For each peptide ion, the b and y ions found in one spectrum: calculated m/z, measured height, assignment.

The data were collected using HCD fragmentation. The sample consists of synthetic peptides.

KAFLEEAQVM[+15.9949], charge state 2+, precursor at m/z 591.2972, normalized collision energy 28
166.053 100 y_1
200.139 3 b_2
265.122 63 y_2
347.208 4 b_3
359.692 1 b_6(2+)
393.180 5 y_3
395.211 5 b_7(2+)
459.240 5 b_8(2+)
460.292 10 b_4
464.217 5 y_4
508.774 2 b_9(2+)
589.334 12 b_5
593.260 2 y_5
718.377 15 b_6
722.303 2 y_6
789.414 19 b_7
835.387 1 y_7
917.473 56 b_8
982.455 1 y_8
1016.541 46 b_9

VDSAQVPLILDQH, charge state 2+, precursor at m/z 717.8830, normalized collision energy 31
156.077 18 y_1
215.103 13 b_2
302.135 10 b_3
373.172 7 b_4
399.162 18 y_3
418.237 2 y_7(2+)
501.230 22 b_5
512.246 22 y_4
567.319 4 y_10(2+)
600.299 9 b_6
625.330 9 y_5
738.414 4 y_6
835.467 100 y_7
934.536 14 y_8
1062.594 3 y_9

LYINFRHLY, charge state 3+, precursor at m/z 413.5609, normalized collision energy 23
182.081 5 y_1
277.155 9 b_2
295.165 4 y_2
425.222 6 y_6(2+)
472.759 12 b_7(2+)
481.764 81 y_7(2+)
529.301 2 b_8(2+)
563.296 100 y_8(2+)
588.325 1 y_4
735.394 4 y_5
849.437 9 y_6
944.510 1 b_7

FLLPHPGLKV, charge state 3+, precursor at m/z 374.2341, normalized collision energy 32
118.086 9 y_1
246.181 21 y_2
257.173 7 y_5(2+)
261.160 15 b_2
325.703 18 y_6(2+)
359.265 4 y_3
374.229 20 y_7(2+)
416.287 10 y_4
430.771 3 y_8(2+)
513.340 100 y_5
650.398 9 y_6
747.451 22 y_7
860.535 1 y_8

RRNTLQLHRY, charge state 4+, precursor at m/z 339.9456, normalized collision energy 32
157.108 10 b_2(2+)
182.081 13 y_1
214.130 12 b_3(2+)
238.124 27 y_3(2+)
264.654 43 b_4(2+)
321.196 35 b_5(2+)
338.182 59 y_2
385.225 39 b_6(2+)
475.241 100 y_3
588.325 27 y_4
716.384 8 y_5

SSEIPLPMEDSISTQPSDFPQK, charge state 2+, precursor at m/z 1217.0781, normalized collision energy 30
175.071 11 b_2
304.114 62 b_3
372.224 58 y_3
417.198 24 b_4
514.251 33 b_5
519.293 24 y_4
627.335 18 b_6
818.404 100 y_7
903.914 67 y_16(2+)
946.463 12 y_8
960.456 7 y_17(2+)
1008.983 31 y_18(2+)
1047.510 18 y_9
1134.543 46 y_10
1247.627 4 y_11
1299.614 4 b_12
1334.659 14 y_12
1449.686 9 y_13
1578.728 4 y_14
1806.821 29 y_16

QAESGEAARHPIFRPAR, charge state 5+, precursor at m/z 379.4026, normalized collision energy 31
172.108 4 y_3(2+)
175.119 19 y_1
246.156 2 y_2
250.159 2 y_4(2+)
286.177 60 y_7(3+)
323.693 43 y_5(2+)
343.209 16 y_3
380.235 70 y_6(2+)
407.576 22 y_10(3+)
428.761 88 y_7(2+)
431.255 94 y_11(3+)
474.269 38 y_12(3+)
493.276 100 y_13(3+)
497.291 18 y_8(2+)
522.287 68 y_14(3+)
565.301 19 y_15(3+)